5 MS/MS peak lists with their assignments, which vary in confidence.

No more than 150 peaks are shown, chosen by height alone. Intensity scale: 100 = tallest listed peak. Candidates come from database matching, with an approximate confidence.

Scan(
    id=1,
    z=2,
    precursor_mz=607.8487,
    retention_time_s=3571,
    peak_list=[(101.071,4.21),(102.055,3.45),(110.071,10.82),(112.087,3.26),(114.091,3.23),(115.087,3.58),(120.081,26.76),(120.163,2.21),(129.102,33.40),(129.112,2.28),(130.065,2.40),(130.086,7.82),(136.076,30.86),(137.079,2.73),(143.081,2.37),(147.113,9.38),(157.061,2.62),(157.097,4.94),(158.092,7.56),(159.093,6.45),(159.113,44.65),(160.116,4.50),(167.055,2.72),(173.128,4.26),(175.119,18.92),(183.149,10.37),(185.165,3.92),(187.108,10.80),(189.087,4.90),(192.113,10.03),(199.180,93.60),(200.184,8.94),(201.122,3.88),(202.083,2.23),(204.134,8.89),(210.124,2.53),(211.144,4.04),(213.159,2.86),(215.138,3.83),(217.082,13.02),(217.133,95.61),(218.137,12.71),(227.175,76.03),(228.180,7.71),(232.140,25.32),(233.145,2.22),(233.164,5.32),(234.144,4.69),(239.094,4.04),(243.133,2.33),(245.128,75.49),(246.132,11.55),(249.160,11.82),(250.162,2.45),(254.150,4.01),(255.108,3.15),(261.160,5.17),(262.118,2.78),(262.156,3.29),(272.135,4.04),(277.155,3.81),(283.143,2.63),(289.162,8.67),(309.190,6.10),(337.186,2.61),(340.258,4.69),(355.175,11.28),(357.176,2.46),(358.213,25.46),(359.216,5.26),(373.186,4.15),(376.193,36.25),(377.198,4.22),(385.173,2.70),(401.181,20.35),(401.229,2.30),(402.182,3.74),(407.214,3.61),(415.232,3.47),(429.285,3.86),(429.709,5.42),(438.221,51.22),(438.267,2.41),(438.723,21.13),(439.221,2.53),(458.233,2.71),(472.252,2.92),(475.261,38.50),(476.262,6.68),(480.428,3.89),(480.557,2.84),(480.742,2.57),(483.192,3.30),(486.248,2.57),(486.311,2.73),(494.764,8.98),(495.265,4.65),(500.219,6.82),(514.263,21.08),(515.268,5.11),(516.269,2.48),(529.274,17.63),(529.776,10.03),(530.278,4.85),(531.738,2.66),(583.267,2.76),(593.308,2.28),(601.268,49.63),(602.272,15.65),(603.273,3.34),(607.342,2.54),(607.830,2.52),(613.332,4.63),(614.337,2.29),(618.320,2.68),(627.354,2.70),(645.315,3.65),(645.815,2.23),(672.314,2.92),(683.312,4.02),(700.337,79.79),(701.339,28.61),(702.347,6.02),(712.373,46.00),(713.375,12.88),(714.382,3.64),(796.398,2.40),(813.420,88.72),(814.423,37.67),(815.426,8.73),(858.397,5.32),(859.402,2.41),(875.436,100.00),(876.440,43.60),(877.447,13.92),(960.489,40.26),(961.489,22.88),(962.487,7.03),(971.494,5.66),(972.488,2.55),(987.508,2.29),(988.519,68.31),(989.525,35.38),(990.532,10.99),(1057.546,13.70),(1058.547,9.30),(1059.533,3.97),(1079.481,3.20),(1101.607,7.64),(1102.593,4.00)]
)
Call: no peptide assigned

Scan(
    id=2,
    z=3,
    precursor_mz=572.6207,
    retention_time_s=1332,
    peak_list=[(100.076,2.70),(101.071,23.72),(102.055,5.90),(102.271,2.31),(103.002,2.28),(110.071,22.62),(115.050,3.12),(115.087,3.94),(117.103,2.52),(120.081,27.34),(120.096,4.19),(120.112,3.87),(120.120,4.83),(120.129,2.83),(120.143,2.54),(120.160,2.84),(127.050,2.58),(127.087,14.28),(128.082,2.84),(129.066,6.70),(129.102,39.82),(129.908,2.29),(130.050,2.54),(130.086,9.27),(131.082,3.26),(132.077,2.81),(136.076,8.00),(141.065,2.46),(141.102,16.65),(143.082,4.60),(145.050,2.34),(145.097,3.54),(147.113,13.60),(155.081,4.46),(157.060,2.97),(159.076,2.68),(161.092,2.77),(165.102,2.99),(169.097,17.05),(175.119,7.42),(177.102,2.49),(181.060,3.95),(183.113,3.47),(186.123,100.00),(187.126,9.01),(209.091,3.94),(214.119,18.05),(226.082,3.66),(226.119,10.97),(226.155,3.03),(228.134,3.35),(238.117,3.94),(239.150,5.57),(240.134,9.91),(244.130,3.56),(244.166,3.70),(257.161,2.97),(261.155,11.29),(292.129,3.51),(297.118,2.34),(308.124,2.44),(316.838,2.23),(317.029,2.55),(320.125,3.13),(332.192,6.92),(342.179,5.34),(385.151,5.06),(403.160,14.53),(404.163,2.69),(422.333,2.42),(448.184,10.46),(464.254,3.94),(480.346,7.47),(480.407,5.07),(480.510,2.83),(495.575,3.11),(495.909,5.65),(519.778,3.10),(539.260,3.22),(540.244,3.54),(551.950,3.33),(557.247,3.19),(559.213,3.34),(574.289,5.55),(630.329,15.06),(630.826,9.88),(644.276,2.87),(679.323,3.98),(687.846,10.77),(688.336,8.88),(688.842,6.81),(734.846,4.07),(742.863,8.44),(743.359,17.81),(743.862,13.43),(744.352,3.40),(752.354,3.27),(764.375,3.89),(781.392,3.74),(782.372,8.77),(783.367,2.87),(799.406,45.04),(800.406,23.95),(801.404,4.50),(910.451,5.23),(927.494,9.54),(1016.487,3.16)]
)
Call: NVQN(deam)GFQKPQNQANK - 90%
Formula: C72H114N24O25 | Mass error: +0.9 ppm | Bonds covered: 9 of 14 | Order taken from the database: N1-V2, G5-Q7, P9-Q10, N11-Q12
Marked peaks: imm Q = 101.071 | imm F = 120.081 | y1-H2O = 129.102 | y1-NH3 = 130.086 | y2^2 = 131.082 | y1 = 147.113 | a2 = 186.123 | a2 iso1 = 187.126 | b2 = 214.119 | internal-PQ = 226.119 | internal-KP = 226.155 | internal-VQ = 228.134 | y2-NH3 = 244.130 | internal-QK = 257.161 | y2 = 261.155 | internal-N(deam)GF = 320.125 | y3 = 332.192 | b3 = 342.179 | internal-QN(deam)GF = 448.184 | y8^2 = 464.254 | internal-PQNQA = 539.260 | y5 = 574.289 | y11^2 = 630.329 | y11^2 iso1 = 630.826 | y12-NH3^2 = 679.323 | y12^2 = 687.846 | y13-NH3^2 = 743.359 | y13-NH3^2 iso1 = 743.862 | y7-NH3 = 782.372 | y7 = 799.406 | y7 iso1 = 800.406 | y7 iso2 = 801.404 | y8 = 927.494

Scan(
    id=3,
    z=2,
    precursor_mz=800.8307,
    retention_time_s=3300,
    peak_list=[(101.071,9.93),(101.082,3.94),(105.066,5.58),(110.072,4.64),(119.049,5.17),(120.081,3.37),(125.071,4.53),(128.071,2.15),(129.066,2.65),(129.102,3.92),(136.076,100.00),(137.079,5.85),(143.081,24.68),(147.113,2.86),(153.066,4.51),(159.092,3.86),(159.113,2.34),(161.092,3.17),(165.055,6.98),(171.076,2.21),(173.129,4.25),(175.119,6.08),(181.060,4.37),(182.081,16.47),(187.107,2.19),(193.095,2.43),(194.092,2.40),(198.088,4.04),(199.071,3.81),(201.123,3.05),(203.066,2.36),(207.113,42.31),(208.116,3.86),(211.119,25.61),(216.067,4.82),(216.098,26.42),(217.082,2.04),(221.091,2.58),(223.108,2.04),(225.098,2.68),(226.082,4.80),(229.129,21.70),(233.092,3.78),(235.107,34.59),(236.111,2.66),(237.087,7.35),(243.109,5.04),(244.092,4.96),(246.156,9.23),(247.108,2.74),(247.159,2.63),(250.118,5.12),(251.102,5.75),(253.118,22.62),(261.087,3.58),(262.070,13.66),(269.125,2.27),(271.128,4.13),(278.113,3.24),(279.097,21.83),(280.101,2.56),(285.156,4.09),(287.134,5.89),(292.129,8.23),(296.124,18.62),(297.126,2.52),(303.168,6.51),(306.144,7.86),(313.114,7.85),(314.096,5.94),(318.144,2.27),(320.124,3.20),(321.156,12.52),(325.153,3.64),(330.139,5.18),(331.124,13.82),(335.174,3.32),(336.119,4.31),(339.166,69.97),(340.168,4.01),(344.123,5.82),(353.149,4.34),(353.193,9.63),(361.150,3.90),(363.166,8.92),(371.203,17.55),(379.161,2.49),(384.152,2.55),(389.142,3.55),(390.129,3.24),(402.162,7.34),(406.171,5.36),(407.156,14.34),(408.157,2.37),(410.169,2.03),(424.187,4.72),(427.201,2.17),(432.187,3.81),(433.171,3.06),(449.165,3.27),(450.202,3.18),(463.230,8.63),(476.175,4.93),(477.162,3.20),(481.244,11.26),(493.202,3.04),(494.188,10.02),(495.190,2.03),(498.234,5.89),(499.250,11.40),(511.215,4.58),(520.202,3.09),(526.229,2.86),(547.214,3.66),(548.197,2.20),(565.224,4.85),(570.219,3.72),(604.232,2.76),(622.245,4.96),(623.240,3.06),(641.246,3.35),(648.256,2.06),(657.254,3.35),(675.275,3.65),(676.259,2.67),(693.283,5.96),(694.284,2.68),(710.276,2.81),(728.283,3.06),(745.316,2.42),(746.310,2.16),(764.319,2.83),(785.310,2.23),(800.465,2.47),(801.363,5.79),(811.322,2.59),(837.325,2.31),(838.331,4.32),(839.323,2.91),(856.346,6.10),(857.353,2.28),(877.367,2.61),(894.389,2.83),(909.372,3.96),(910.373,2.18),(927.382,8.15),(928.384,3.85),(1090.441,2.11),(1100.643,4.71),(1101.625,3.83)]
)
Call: AYAGYDSQAYSQNY - 99%
Formula: C71H93N17O26 | Mass error: -0.6 ppm | Bonds covered: 11 of 13 | Order taken from the database: A1-Y2, D6-S7
Marked peaks: imm Q = 101.071 | imm Y = 136.076 | imm Y iso1 = 137.079 | y1 = 182.081 | a2 = 207.113 | a2 iso1 = 208.116 | b2 = 235.107 | b2 iso1 = 236.111 | internal-SQA-H2O = 269.125 | y2-H2O = 278.113 | y2-NH3 = 279.097 | y2-NH3 iso1 = 280.101 | internal-SQA = 287.134 | internal-YAG = 292.129 | y2 = 296.124 | y2 iso1 = 297.126 | b3 = 306.144 | internal-DSQ-H2O = 313.114 | internal-SQN = 330.139 | internal-DSQ = 331.124 | a4 = 335.174 | internal-GYD = 336.119 | internal-YSQ-H2O = 361.150 | b4 = 363.166 | internal-YSQ = 379.161 | internal-DSQA = 402.162 | y3-H2O = 406.171 | y3-NH3 = 407.156 | y3-NH3 iso1 = 408.157 | y3 = 424.187 | y4-H2O = 493.202 | y4-NH3 = 494.188 | y4-NH3 iso1 = 495.190 | a5 = 498.234 | y4 = 511.215 | b5 = 526.229 | b6-H2O = 623.240 | y5-NH3 = 657.254 | b7-H2O = 710.276 | b7 = 728.283 | y6 = 745.316 | b8-H2O = 838.331 | b8-NH3 = 839.323 | b8 = 856.346 | b8 iso1 = 857.353 | b9-H2O = 909.372 | b9-H2O iso1 = 910.373 | b9 = 927.382 | b9 iso1 = 928.384 | b10 = 1090.441

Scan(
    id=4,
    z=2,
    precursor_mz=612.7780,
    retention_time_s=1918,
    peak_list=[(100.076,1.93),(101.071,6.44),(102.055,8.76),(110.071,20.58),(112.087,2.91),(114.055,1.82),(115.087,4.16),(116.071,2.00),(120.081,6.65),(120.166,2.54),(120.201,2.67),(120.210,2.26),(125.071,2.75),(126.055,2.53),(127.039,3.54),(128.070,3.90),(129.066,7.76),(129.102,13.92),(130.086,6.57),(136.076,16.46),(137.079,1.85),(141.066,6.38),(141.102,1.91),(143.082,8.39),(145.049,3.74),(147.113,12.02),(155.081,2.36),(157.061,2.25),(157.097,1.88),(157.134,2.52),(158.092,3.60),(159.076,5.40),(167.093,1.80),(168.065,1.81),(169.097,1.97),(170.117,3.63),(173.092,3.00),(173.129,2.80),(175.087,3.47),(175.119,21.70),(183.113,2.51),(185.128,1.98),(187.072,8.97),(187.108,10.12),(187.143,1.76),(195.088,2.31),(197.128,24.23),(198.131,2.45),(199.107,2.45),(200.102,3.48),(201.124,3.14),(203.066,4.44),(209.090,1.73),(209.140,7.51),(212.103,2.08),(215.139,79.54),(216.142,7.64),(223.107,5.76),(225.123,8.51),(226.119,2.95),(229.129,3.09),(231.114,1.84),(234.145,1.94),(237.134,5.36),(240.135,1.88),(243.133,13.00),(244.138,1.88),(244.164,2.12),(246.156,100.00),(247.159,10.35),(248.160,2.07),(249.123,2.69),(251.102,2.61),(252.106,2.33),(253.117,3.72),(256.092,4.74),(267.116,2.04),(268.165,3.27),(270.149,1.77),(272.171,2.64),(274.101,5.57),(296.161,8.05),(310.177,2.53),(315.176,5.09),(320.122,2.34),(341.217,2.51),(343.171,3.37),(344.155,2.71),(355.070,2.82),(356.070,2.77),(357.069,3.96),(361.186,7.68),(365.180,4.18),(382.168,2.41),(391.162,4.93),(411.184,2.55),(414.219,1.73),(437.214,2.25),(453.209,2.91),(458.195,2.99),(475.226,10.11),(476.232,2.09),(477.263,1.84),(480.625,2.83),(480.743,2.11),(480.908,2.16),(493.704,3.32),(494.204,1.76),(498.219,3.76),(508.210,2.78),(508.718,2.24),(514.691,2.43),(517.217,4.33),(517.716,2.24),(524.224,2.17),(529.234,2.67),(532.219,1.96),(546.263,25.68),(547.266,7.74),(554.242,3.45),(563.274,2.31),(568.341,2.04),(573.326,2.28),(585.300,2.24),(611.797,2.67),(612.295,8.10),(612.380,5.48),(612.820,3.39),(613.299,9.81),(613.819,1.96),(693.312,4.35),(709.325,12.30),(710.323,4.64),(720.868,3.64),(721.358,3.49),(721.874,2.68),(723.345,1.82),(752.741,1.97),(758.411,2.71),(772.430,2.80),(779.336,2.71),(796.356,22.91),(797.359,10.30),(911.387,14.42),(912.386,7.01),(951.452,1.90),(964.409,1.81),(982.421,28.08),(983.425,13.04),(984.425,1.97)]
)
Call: EIADSYANN(deam)AR - 99%
Formula: C50H77N15O21 | Mass error: -0.3 ppm | Bonds covered: 9 of 10 | Order taken from the database: E1-I2
Marked peaks: a1 = 102.055 | imm R-NH3 = 112.087 | imm Y = 136.076 | imm Y iso1 = 137.079 | internal-IA-CO = 157.134 | y1-NH3 = 158.092 | internal-AD-CO = 159.076 | y1 = 175.119 | internal-IA = 185.128 | internal-AD = 187.072 | internal-DS = 203.066 | a2 = 215.139 | a2 iso1 = 216.142 | internal-SY-CO = 223.107 | b2-H2O = 225.123 | y2-NH3 = 229.129 | b2 = 243.133 | b2 iso1 = 244.138 | y2 = 246.156 | y2 iso1 = 247.159 | y2 iso2 = 248.160 | internal-SY = 251.102 | internal-ADS-H2O = 256.092 | internal-ADS = 274.101 | b3-H2O = 296.161 | y3-H2O = 343.171 | y3-NH3 = 344.155 | y3 = 361.186 | b4-H2O = 411.184 | y4-NH3 = 458.195 | y4 = 475.226 | y4 iso1 = 476.232 | b5-H2O = 498.219 | y5-NH3 = 529.234 | y5 = 546.263 | y5 iso1 = 547.266 | y6 = 709.325 | y6 iso1 = 710.323 | y7-NH3 = 779.336 | y7 = 796.356 | y7 iso1 = 797.359 | y8 = 911.387 | y8 iso1 = 912.386 | y9-H2O = 964.409 | y9 = 982.421 | y9 iso1 = 983.425 | y9 iso2 = 984.425

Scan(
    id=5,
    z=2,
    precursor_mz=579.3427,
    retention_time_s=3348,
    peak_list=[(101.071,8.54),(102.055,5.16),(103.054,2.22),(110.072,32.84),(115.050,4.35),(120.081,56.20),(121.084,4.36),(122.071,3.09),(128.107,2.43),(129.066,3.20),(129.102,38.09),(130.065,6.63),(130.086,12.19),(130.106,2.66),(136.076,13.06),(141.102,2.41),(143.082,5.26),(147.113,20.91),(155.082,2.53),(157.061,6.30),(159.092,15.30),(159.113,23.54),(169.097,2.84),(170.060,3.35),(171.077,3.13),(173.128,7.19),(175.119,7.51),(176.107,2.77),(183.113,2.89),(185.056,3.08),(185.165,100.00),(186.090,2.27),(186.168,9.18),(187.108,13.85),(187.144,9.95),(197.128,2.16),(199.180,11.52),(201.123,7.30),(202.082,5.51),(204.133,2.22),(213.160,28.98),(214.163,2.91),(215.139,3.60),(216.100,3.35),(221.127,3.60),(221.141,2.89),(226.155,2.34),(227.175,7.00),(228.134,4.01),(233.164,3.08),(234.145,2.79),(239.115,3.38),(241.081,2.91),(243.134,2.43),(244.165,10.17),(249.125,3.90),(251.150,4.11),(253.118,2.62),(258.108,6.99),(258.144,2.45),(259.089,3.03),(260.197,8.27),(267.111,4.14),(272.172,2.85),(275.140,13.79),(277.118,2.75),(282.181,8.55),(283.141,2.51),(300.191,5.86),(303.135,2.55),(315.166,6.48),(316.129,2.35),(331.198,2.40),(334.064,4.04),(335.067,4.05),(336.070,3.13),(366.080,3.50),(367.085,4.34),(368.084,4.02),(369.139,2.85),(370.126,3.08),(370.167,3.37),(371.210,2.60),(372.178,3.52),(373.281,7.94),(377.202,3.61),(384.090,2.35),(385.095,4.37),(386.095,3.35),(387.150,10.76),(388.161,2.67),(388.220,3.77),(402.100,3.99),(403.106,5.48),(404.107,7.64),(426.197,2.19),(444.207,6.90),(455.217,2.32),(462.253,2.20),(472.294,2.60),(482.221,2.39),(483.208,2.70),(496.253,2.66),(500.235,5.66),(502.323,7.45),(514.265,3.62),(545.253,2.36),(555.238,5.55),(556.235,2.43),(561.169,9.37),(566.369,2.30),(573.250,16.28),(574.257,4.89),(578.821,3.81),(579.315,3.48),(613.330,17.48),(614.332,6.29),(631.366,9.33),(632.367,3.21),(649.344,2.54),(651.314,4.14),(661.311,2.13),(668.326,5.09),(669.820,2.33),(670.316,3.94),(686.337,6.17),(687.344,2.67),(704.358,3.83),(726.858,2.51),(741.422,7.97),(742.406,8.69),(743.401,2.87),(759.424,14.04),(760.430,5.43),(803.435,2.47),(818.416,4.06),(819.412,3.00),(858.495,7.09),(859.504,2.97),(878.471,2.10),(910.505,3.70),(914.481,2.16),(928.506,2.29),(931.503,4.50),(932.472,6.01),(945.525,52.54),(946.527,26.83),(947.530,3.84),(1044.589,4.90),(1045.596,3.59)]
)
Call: LVSVQEEILK - 99%
Formula: C52H92N12O17 | Mass error: +0.4 ppm | Bonds covered: 9 of 9 | Order taken from the database: none
Marked peaks: imm Q = 101.071 | imm E = 102.055 | y1-H2O = 129.102 | y1-NH3 = 130.086 | y1-H2O iso1 = 130.106 | y1 = 147.113 | a2 = 185.165 | a2 iso1 = 186.168 | b2 = 213.160 | b2 iso1 = 214.163 | y2 = 260.197 | b3-H2O = 282.181 | b3 = 300.191 | internal-SVQ = 315.166 | internal-QEE-H2O = 369.139 | y6-H2O^2 = 371.210 | internal-EEI = 372.178 | y3 = 373.281 | internal-QEE = 387.150 | internal-SVQE = 444.207 | internal-QEEI = 500.235 | y4 = 502.323 | y5 = 631.366 | y5 iso1 = 632.367 | y6 = 759.424 | y6 iso1 = 760.430 | y7 = 858.495 | y7 iso1 = 859.504 | y8-NH3 = 928.506 | y8 = 945.525 | y8 iso1 = 946.527 | y8 iso2 = 947.530 | y9 = 1044.589 | y9 iso1 = 1045.596

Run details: The sample material stems from Drosophila melanogaster. For digestion, trypsin was used. Instrument: Q Exactive; fragmentation: HCD.